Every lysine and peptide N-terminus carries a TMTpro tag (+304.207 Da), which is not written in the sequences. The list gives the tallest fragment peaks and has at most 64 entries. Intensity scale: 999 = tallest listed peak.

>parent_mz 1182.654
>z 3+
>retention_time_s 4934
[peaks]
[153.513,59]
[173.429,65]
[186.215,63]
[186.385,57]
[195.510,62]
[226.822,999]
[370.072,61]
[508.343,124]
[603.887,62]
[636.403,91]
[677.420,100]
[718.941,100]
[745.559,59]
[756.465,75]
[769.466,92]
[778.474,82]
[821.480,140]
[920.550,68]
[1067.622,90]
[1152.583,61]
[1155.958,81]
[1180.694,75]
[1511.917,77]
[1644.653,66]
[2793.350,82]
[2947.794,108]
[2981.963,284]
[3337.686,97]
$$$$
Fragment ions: y2 at 508.343 | y3 at 636.403 | y5 at 821.480 | y6 at 920.550 | y7 at 1067.622 | y8 at 1180.694 | b5++ at 603.887 | b6++ at 677.420 | b8++ at 778.474 | b7-H2O++ at 718.941 | b8-H2O++ at 769.466
Top hit: EKQVLFTTPYYDNSALFVGQQGK (0.90)
Mods: only the fixed ones
Elemental formula: C145[13C]21H256N32[15N]6O46
Backbone bonds with an ion: 9 of 22
Precursor neutral mass: 3544.940 Da
Order not shown by the fragments: E1-L5, P9-A15, G19-Q20, G22-K23

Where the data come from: Protein cleavage by trypsin. Measurements were performed with Orbitrap Fusion Lumos as the instrument.